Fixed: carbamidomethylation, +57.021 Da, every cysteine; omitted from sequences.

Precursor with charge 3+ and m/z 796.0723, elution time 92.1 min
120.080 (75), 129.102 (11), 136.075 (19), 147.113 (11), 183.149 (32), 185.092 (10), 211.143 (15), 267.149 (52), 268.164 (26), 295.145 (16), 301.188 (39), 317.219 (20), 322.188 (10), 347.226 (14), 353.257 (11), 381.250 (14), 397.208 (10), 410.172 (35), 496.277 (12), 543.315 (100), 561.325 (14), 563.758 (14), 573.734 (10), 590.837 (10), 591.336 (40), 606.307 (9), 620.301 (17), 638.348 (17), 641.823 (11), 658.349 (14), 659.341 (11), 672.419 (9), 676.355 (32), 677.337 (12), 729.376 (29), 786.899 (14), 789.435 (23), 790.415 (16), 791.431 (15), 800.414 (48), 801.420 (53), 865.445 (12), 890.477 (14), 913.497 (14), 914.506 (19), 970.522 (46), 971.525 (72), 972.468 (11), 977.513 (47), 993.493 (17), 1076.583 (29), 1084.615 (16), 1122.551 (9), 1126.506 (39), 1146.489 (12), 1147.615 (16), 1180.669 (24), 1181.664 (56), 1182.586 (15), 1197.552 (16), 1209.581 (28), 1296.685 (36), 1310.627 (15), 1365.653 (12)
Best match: SPSEAEKYYAIAVSTLN[Deamidated]DVLSK (99%)
Error: -0.0 ppm
Share of listed intensity explained: 29%
Backbone bonds with an ion: 11 of 21
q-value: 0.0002
Protein: 16 kDa subunit of oxygen evolving system of photosystem II (psbQ, Q7Y1T5)
Species: Pisum sativum
Neutral mass: 2385.195 Da
Order not shown by the fragments: S1-P2, S3-A10, D18-V19, L20-S21
Peak annotations:
- y1-H2O, 129.102
- imm(Y), 136.075
- y1, 147.113
- b2, 185.092
- y3, 347.226
- y5-H2O, 543.315
- y5, 561.325
- b10^2, 563.758
- b11^2, 620.301
- y6-H2O, 658.349
- y6, 676.355
- y7, 789.435
- y8, 890.477
- y9, 977.513
- y10, 1076.583
- b10, 1126.506
- y11, 1147.615
- b12, 1310.627

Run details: Source organism: Lathyrus oleraceus. The sample: material: chloroplast membrane fraction; extract: sucrose gradient membrane fraction, in-gel tryptic digest. Digested with trypsin. MS/MS acquired on Orbitrap Eclipse.